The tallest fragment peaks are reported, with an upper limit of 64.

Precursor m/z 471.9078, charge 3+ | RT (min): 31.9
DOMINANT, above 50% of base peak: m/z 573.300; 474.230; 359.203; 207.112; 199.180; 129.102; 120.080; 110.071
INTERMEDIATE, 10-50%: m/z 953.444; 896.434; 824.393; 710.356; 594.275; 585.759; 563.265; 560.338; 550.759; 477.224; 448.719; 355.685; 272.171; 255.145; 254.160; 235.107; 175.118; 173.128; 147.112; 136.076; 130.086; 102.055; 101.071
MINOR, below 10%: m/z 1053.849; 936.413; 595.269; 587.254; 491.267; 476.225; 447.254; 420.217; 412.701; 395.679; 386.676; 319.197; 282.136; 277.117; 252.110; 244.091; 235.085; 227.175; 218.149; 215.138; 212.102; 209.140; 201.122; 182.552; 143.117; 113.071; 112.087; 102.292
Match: ILSFENHVDSPR
Conf.: 0.99
Precursor mass error: -2.3 ppm
Intensity explained: 73%
Cleavages seen: 10 of 11
Source protein: 1-phosphatidylinositol 4,5-bisphosphate phosphodiesterase beta-2 (PLCB2, Q00722)
Residues: 404-415
Species: Homo sapiens
Fragment annotation: 102.055 (imm. E); 110.071 (imm. H); 112.087 (imm. R-NH3); 120.080 (imm. F); 173.128 (int LS-CO); 175.118 (y1+); 199.180 (a2+); 201.122 (int LS); 207.112 (int SF-CO); 227.175 (b2+); 235.107 (int SF); 244.091 (int EN); 252.110 (int NH); 254.160 (y2-H2O+); 255.145 (y2-NH3+); 272.171 (y2+); 277.117 (int FE); 355.685 (y6++); 359.203 (y3+); 412.701 (y7++); 474.230 (y4+); 477.224 (y8++); 550.759 (y9++); 563.265 (b10-NH3++); 573.300 (y5+); 585.759 (y10-NH3++); 594.275 (y10++); 710.356 (y6+); 824.393 (y7+); 936.413 (y8-NH3+); 953.444 (y8+)

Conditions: Sample organism: Homo sapiens. Leukocyte subsets isolated from blood by positive magnetic enrichment of CD14, CD4, CD8, CD19 and CD56; quantitative proteome analysis by LC-MS/MS on a Q Exactive. Recorded for this sample: clinical group: rheumatoid arthritis; material: CD14+ monocytes; treatment: tocilizumab; time: 4 months; method: LC-MS/MS Q Exactive. Frag. method: HCD.